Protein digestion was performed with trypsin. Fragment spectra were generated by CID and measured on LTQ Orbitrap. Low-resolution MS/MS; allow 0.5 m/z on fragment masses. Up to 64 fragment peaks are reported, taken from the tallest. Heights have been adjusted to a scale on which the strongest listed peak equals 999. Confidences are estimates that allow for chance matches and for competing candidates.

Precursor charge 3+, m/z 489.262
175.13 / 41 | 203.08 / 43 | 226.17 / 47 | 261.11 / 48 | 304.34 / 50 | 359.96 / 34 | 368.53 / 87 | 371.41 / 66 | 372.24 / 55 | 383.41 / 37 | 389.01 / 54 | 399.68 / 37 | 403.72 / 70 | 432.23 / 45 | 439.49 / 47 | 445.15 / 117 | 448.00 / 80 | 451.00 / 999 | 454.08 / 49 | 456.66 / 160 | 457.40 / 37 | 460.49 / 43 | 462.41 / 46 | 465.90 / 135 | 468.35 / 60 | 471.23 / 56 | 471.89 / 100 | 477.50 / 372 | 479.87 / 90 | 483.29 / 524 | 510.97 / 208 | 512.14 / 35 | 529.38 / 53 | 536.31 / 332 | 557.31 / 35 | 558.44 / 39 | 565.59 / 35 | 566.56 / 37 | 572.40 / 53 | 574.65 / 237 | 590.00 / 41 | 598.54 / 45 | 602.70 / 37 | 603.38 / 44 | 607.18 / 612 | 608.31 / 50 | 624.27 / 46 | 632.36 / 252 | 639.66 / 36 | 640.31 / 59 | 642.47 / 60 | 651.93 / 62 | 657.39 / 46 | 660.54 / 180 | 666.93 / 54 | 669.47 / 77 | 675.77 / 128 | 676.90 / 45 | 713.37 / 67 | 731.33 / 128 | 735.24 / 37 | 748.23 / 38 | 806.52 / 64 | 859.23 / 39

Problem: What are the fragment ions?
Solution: 175.13 (a2); 203.08 (b2); 261.11 (y2); 368.53 (y6(2+)); 403.72 (y7(2+)); 451.00 (y12(3+)); 460.49 (y8(2+)); 465.90 (b9(2+)); 483.29 (p-H2O(3+)); 510.97 (y9(2+)); 536.31 (y4); 574.65 (y10(2+)); 603.38 (b11(2+)); 607.18 (y5); 608.31 (y5+i); 632.36 (y11(2+)); 660.54 (b12(2+)); 675.77 (y12(2+)); 713.37 (b7-H2O); 731.33 (b7); 806.52 (y7)

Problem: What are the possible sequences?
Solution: DSDKTLAKAFQNK, probability 0.99

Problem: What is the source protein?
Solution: Oligopeptide ABC transporter, substrate binding protein (oppA, F9UN51), residues 299 to 311.

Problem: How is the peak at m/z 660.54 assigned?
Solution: That peak, m/z 660.54, is b12(2+): the first 12 residues (DSDKTLAKAFQN), charge 2+.

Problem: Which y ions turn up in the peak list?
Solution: y2, y4, y5, y6, y7, y8, y9, y10, y11 and y12.